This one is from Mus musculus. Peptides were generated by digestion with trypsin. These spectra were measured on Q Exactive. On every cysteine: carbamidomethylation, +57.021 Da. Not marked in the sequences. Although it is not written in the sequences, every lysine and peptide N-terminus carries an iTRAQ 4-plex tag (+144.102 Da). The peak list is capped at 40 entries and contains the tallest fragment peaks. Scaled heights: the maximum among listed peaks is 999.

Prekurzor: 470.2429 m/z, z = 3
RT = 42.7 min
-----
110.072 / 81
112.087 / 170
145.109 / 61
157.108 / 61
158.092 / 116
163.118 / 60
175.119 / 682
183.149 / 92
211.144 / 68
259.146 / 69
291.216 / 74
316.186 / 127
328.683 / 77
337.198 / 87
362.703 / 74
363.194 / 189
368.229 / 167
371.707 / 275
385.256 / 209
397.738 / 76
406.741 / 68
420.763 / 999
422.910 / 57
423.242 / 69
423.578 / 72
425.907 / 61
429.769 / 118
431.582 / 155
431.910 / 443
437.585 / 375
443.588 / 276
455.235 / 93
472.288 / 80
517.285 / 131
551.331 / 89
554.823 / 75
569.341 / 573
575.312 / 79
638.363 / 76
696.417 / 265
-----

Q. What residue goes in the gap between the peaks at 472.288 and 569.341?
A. The residue matching the gap of 97.053 is proline (P), residue mass 97.053.

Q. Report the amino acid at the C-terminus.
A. Arginine, R.

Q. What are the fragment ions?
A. 175.119 [y1 +R] | 385.256 [y3 +PL] | 472.288 [y4 +S] | 569.341 [y5 +P] | 517.285 [b3 +TRD] | 259.146 [b3 2+] | 337.198 [b4 2+ +R] | 157.108 [y1-H2O] | 158.092 [y1-NH3] | 368.229 [y3-NH3] | 551.331 [y5-H2O] | 638.363 [y6-H3PO4] | 397.738 [y7-H3PO4 2+] | 328.683 [b4-NH3 2+] | 371.707 [b5-H3PO4 2+] | 437.585 [p-H3PO4 3+] | 183.149 [internal-PL-CO] | 211.144 [internal-PL] | 112.087 [immonium R-NH3] | 145.109 [whole tag]

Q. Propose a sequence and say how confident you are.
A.
- TRDRS(ph)PSPLR - confident

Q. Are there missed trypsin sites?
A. Missed cleavage count: 2; located after R2 and R4.

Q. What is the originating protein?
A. Calcium-regulated heat stable protein 1 (Carhsp1, Q9CR86), residues 27 to 36.

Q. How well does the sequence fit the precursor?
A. The error is -2.6 ppm, given a calculated m/z of 470.2441.